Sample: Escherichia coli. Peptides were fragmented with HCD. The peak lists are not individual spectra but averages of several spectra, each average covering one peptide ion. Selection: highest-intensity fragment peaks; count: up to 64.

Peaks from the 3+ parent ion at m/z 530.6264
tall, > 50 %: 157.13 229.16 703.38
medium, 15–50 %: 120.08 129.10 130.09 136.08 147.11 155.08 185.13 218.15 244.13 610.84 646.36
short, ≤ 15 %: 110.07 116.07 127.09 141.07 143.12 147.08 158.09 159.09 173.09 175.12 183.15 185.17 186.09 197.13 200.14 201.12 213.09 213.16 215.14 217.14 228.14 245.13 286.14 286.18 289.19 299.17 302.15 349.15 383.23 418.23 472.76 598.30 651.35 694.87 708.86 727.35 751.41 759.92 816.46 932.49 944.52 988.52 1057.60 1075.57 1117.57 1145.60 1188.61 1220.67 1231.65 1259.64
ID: ALNAYLQRLEEAAK (confidence 0.99)
Calculated mass: 1588.8573 Da; Explained intensity: 61%; Bonds covered: 11 of 13; Protein match: Threonine--tRNA ligase (thrS, P0A8M3)
Fragment ions:
y1+: 147.11
y2+: 218.15
y3+: 289.19
y4+: 418.23
y7+: 816.46
y8+: 944.52
y8++: 472.76
y9+: 1057.60
y10+: 1220.67
y10++: 610.84
y12++: 703.38
y13++: 759.92
b2+: 185.13
b3+: 299.17
b6+: 646.36
b11++: 651.35
y1-H2O+: 129.10
y1-NH3+: 130.09
y2-H2O+: 200.14
y2-NH3+: 201.12
y12-NH3++: 694.87
y13-NH3++: 751.41
a2+: 157.13
internal NA-CO: 158.09
internal NA: 186.09
internal LN: 228.14
internal NAY: 349.15
immonium Y: 136.08